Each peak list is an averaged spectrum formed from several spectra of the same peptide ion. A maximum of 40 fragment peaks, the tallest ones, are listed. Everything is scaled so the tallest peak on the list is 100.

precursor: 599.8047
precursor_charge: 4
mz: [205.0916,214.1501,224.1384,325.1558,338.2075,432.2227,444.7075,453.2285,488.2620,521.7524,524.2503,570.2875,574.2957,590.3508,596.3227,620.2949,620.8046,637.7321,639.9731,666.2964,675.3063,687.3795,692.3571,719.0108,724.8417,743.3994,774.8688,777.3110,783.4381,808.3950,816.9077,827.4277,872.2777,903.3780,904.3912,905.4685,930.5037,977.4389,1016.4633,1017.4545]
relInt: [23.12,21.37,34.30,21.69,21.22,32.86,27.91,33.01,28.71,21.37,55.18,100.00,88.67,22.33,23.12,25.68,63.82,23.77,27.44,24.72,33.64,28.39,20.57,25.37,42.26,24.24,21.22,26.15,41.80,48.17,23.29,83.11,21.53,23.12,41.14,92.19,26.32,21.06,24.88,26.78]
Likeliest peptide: QLLEFGLFHGDPHPGNIFAMR - probable
Molecular formula: C111H162N30O28S
Calculated mass: 2395.1896 Da
Cleavages seen: 7 of 20
Residues whose order the peaks leave open: Q1-L2, L3-F8, H9-D11, G15-I17, F18-R21
Fragment matches: 570.2875 = y10²⁺; 905.4685 = y8; 620.8046 = b11-NH3²⁺; 524.2503 = y4; 808.3950 = y7; 724.8417 = y13²⁺; 783.4381 = b7-H2O; 224.1384 = b2-H2O; 453.2285 = y8²⁺; 432.2227 = internal GNIF; 444.7075 = y8-NH3²⁺; 930.5037 = b8-H2O; 620.2949 = b11-H2O²⁺; 719.0108 = y19³⁺; 205.0916 = internal FG; 214.1501 = a2; 521.7524 = y9²⁺; 338.2075 = b3-NH3

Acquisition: The sample comes from Zea mays. MS/MS fragmentation: CID.